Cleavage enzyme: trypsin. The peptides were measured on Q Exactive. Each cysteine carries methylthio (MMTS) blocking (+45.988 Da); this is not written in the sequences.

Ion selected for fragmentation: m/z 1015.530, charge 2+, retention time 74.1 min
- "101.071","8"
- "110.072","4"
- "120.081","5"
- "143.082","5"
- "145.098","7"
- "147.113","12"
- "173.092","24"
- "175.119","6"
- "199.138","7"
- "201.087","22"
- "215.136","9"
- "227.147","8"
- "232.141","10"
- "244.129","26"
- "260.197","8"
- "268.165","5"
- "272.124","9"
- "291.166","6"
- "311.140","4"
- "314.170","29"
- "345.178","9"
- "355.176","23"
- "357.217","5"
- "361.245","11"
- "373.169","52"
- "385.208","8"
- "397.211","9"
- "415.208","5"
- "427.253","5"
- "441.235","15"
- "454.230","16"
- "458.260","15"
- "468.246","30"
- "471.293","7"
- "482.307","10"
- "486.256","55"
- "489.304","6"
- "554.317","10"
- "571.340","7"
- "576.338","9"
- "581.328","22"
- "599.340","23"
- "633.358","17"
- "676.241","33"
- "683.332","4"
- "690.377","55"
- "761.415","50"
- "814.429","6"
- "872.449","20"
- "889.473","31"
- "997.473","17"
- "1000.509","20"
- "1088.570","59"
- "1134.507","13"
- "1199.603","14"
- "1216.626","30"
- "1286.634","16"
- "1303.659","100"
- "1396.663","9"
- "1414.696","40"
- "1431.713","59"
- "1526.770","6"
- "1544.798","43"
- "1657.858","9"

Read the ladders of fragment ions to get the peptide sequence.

The precursor, m/z 1015.530 with charge state 2+, has neutral mass 2029.045 Da.

y series read C-terminus first; origin at water plus a proton (19.018):
y1 147.113: +128.095 = K
y2 260.197: +113.084 = L/I
y3 361.245: +101.048 = T
y4 489.304: +128.059 = Q
y5 576.338: +87.034 = S
y6 633.358: +57.020 = G
y7 690.377: +57.019 = G
y8 761.415: +71.038 = A
y9 889.473: +128.058 = Q
y11 1088.570: +199.097 = a gap, perhaps A + Q
y12 1216.626: +128.056 = Q
y13 1303.659: +87.033 = S
y14 1431.713: +128.054 = Q
y15 1544.798: +113.085 = L/I
Subtracting the last y ion from MH+: 485.25 = residues not identified by this step

Beginning at a proton (1.007), read the b ions from the N-terminus:
b2 173.092: +172.085 = a gap, perhaps A + T
b3 244.129: +71.037 = A
b4 373.169: +129.040 = E
b5 486.256: +113.087 = L/I
b6 599.340: +113.084 = L/I
b8 814.429: +215.089 = a gap, perhaps N + T, or Q + S

That gives [172.085 Da]AELLQSQ[199.097 Da]QAGGSQTLK; these steps do not settle the rest. Each L may be isoleucine.

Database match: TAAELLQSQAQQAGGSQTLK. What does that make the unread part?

- TA: calculated 172.085, observed 172.085
- AQ: calculated 199.096, observed 199.097
The peptide's calculated mass is 2029.044 Da.

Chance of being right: 0.99
Fragment ions:
mz,ion
1303.659,y13
1431.713,y14
1088.570,y11
690.377,y7
486.256,b5
373.169,b4
761.415,y8
1544.798,y15
1414.696,y14-NH3
889.473,y9
468.246,b5-H2O
1216.626,y12
314.170,int. AEL
244.129,b3
173.092,b2
599.340,b6
201.087,int. AE
581.328,b6-H2O
1000.509,y10-NH3
872.449,y9-NH3
633.358,y6
1286.634,y13-NH3
458.260,a5
1199.603,y12-NH3
147.113,y1
361.245,y3
345.178,a4
576.338,y5
272.124,int. AAE
260.197,y2
101.071,immonium Q
385.208,int. AAEL
145.098,a2
471.293,y4-H2O
814.429,b8
489.304,y4
427.253,int. AELL
143.082,int. AA